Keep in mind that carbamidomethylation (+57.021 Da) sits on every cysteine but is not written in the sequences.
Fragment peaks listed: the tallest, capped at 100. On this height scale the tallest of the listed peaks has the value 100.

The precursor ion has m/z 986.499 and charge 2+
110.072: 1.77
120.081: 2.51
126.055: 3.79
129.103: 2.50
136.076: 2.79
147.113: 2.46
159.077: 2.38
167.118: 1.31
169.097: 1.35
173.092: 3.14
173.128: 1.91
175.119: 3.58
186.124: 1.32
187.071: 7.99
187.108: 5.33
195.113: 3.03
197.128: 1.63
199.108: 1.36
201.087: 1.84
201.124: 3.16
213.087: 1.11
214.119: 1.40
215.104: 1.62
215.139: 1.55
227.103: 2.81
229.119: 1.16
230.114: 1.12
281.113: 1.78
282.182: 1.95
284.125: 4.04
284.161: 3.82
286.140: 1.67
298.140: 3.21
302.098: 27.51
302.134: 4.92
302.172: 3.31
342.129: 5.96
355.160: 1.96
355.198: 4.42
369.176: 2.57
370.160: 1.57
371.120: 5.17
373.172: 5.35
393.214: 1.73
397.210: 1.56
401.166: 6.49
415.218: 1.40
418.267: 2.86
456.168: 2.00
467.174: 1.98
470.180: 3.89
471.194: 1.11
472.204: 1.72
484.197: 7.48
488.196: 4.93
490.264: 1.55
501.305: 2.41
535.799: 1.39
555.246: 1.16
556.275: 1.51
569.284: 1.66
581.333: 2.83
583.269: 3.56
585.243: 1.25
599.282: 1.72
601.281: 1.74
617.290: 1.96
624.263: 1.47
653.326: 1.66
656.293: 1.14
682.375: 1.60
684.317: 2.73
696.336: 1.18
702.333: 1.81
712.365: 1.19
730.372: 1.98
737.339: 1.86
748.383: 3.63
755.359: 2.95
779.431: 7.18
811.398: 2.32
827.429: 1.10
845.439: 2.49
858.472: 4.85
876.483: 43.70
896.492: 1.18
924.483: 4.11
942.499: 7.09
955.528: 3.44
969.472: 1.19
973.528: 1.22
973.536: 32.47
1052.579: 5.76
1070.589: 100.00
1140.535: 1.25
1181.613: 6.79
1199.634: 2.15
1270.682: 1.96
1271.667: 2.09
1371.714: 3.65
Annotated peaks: 147.11: y1 | 418.27: y4 | 581.33: y5 | 682.38: y6 | 779.43: y7 | 876.48: y8 | 973.54: y9 | 1070.59: y10 | 535.80: y10^2 | 1199.63: y11 | 1371.71: y13 | 187.07: b2 | 302.10: b3 | 401.17: b4 | 488.20: b5 | 601.28: b6 | 702.33: b7 | 129.10: y1-H2O | 858.47: y8-H2O | 955.53: y9-H2O | 1052.58: y10-H2O | 1181.61: y11-H2O | 583.27: b6-H2O | 684.32: b7-H2O | 755.36: b8-H2O | 159.08: a2 | 373.17: a4 | 167.12: int PP-CO | 169.10: int VS-H2O | 173.09: int TA | 173.13: int SL-CO | 187.11: int VS | 195.11: int PP | 197.13: int LT-H2O | 199.11: int PT | 201.09: int AE | 201.12: int SL | 215.10: int DV | 215.14: int LT | 227.10: int EP | 284.13: int DVS-H2O | 284.16: int SLT-H2O | 286.14: int ADV | 298.14: int AEP | 302.13: int DVS | 302.17: int SLT | 393.21: int PPPT | 415.22: int DVSL | 490.26: int PPPPT | 556.28: int PPPTY | 617.29: int PPTYGT | 653.33: int PPPPTY | 136.08: imm. Y
Top hit: DADVSLTAEPPPPTYGTLK 0.99
Chemical formula: C88H138N20O31 | Calculated monoisotopic mass: 1970.9837 Da | Neutral mass: 1970.983 Da | Order not shown by the fragments: D1-A2, G16-L18

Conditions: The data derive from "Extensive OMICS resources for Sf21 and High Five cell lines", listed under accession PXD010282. The study's record names Spodoptera frugiperda and Trichoplusia ni. Sample details: strain: Sf21; material: cells; extract: tryptic peptides, high pH reversed-phase prefractionated; method: MaxQuant Andromeda peak list, HCD FTMS. enzyme=trypsin. Peaks come from MaxQuant's processed lists, in which most multiply charged fragments are given as 1+.